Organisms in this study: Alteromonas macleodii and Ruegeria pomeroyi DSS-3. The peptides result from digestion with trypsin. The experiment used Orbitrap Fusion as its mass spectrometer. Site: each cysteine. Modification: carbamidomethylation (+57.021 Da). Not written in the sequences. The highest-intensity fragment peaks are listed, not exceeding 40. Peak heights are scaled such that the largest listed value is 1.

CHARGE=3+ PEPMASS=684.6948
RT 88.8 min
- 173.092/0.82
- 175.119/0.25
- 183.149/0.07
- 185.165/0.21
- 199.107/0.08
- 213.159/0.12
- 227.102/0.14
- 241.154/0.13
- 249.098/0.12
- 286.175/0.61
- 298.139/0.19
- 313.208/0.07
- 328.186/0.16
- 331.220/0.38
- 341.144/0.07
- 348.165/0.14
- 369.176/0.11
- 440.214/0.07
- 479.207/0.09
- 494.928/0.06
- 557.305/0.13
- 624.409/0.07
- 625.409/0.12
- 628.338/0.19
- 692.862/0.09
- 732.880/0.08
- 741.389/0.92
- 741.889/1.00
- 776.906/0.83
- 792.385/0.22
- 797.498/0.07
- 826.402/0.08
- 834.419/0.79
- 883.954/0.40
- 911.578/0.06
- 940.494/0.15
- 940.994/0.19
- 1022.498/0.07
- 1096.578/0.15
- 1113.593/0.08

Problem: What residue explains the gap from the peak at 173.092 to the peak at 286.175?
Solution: Difference 113.083, in line with leucine or isoleucine (L/I) (residue mass 113.084).

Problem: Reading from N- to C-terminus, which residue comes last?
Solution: Arginine, i.e. R.

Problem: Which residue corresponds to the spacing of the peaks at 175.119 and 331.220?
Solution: The peaks are 156.101 apart, matching arginine (R) with residue mass 156.101.

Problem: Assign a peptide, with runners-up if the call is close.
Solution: TALVDAPEAAPIQSELDRR (prob. 99%)

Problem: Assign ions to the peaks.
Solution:
- 175.119: y1
- 331.220: y2
- 1113.593: y9
- 557.305: y9++
- 628.338: y11++
- 692.862: y12++
- 741.389: y13++
- 776.906: y14++
- 834.419: y15++
- 883.954: y16++
- 940.494: y17++
- 173.092: b2
- 286.175: b3
- 313.208: y2-H2O
- 1096.578: y9-NH3
- 732.880: y13-NH3++
- 185.165: int. LV-CO
- 199.107: int. PE-CO
- 213.159: int. LV
- 227.102: int. PE
- 298.139: int. APE
- 328.186: int. LVD
- 369.176: int. APEA
- 741.889: y13++ 13C
- 940.994: y17++ 13C

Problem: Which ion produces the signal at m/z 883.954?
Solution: m/z 883.954: y16++, the last 16 residues (VDAPEAAPIQSELDRR), charge 2+.

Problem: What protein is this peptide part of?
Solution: Hydroxyacylglutathione hydrolase (gloB, Q5LNN5, Ruegeria pomeroyi), residues 27 to 45.

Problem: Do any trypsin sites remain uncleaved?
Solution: 1 (after R18).

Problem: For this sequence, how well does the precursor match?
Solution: Taking 684.6955 as the calculated m/z, the error equals -1.1 ppm.